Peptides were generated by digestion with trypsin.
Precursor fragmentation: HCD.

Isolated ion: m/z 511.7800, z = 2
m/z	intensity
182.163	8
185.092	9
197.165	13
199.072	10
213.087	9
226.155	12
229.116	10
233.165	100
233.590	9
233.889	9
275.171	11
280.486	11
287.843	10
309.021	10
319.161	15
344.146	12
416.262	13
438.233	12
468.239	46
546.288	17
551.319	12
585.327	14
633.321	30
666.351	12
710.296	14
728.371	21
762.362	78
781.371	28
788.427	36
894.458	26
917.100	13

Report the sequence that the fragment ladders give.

Precursor at m/z 511.7800 and 2+, hence neutral mass 1021.545 Da.

Reading the y ions from the C-terminus, with water plus a proton (19.018) as the start:
y2 275.171: +256.153 = a gap, perhaps K + Q
y3 438.233: +163.062 = Y
y4 551.319: +113.086 = L/I
y5 666.351: +115.032 = D
y6 781.371: +115.020 = D
y7 894.458: +113.087 = L/I
The whole peptide (MH+) lies 128.09 above the last y ion, matching K

These steps get as far as KLDDLY<gap 256.153>, leaving the gaps open. Leu and Ile weigh the same, so both are written L.

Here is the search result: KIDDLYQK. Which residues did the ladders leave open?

The gap of 256.153 is QK, calculated 256.154.
Whole peptide: calculated 1021.544 Da, measured 1021.545.

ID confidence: confident, 99%
What each peak is: 781.37 [y6], 894.46 [y7], 585.33 [b5], 551.32 [y4], 438.23 [y3], 666.35 [y5], 275.17 [y2]